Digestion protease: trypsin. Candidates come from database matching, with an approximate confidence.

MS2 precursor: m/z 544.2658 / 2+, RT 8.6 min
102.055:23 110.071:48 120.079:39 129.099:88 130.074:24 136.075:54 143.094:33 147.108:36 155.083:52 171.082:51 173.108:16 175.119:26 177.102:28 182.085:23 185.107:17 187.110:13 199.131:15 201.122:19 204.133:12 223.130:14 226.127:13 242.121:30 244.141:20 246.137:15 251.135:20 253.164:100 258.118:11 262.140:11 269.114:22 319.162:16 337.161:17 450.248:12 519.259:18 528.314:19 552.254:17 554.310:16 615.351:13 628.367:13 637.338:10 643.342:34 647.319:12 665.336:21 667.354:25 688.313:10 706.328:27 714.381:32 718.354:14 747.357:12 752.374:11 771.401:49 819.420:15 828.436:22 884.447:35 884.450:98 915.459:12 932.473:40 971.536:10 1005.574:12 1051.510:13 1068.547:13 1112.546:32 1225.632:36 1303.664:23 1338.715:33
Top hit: GPSQAQHISY [85%]
Modifications: none | Molecular formula: C47H70N14O16 | Monoisotopic mass: 1086.5094 Da | Cleavages seen: 7 of 9 | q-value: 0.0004 | Precursor neutral mass: 1086.517 Da | Cleavage: one end was not made by the enzyme
Fragment matches: 110.071: imm H, 136.075: imm Y, 155.083: b2, 182.085: y1, 269.114: y2, 519.259: y4, 552.254: b6-NH3, 647.319: y5, 688.313: b7-H2O, 706.328: b7, 718.354: y6, 819.420: b8